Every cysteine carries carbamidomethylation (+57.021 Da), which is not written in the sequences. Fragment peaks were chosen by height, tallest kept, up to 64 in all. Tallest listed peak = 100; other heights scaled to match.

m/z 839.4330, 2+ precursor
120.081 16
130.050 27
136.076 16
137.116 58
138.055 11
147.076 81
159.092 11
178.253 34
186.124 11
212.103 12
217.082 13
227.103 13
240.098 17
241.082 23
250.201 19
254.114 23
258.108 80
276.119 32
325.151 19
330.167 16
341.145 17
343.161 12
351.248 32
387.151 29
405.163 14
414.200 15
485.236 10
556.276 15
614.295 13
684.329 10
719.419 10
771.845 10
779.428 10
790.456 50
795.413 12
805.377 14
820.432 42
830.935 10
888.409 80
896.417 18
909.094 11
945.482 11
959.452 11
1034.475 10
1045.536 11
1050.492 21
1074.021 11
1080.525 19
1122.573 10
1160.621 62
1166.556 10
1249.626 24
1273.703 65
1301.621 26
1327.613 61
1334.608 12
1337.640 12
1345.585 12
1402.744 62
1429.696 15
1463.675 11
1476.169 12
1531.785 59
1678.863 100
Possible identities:
  LK[Label:13C(6)15N(2)]TPGVDAPSWLEEQ, probability 99%
Chemical formula: C69[13C]6H116N16[15N]2O25 | Error: +0.8 ppm | Intensity explained: 49% | Backbone bonds with an ion: 8 of 14 | Measured neutral mass: 1676.851 Da | Stretches of unproven order: L1-K2, P4-D7, P9-W11
Annotation:
- y1, 147.08
- y2, 276.12
- y3, 405.16
- y7, 888.41
- y8, 959.45
- y12, 1327.61
- b2, 250.20
- b3, 351.25
- b7, 719.42
- b8, 790.46
- b11, 1160.62
- b12, 1273.70
- b13, 1402.74
- b14, 1531.79
- y1-17, 130.05
- y2-18, 258.11
- y3-18, 387.15
- GVDA internal, 343.16
- immonium W, 159.09

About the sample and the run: Source organism: Homo sapiens. Jurkat-PD-1-OST cells mixed with SILAC heavy (Lys8/Arg10) Raji cells plus SEE, lysed in n-dodecyl-β-maltoside, Strep-Tactin affinity purification, trypsin digestion; Orbitrap Fusion Lumos HCD data-dependent acquisition. The sample: strain: Jurkat T cells with heavy-labelled Raji B cells; material: PD-1-OST affinity-purified complexes from cell lysate; extract: Strep-Tactin affinity purification. The digesting enzyme was trypsin. Tandem mass spectra were obtained on Orbitrap Fusion Lumos. Charge deconvolution was applied to those fragments whose charge was readable.